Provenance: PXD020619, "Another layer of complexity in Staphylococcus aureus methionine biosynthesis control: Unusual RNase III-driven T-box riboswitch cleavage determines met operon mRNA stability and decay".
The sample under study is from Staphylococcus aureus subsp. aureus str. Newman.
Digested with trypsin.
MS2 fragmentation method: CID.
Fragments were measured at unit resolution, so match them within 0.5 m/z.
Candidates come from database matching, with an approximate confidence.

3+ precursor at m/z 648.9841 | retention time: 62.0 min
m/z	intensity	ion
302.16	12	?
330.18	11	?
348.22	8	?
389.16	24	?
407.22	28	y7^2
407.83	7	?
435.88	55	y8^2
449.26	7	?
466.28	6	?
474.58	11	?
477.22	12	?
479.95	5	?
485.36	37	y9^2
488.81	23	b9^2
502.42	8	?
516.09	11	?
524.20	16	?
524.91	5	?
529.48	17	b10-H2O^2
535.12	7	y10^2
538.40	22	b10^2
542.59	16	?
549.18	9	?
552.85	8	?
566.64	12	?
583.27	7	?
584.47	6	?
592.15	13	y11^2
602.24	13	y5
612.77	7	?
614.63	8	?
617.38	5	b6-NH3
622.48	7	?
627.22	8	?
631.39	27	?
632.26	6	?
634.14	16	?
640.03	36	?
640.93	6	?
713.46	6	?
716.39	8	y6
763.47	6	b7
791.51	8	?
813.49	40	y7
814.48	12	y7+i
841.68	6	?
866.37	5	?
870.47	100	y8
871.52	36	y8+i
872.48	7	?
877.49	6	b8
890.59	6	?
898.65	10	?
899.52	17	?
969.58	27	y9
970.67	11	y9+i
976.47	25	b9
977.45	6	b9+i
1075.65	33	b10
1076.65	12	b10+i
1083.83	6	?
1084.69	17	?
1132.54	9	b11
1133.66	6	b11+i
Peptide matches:
#1 GKDFGEENVVGPNDNVVR: high, 90%
PTMs: none | Theoretical neutral mass: 1943.9337 Da | Precursor error: -1.7 ppm | Matched intensity: 58% | Bonds covered: 7 of 17 | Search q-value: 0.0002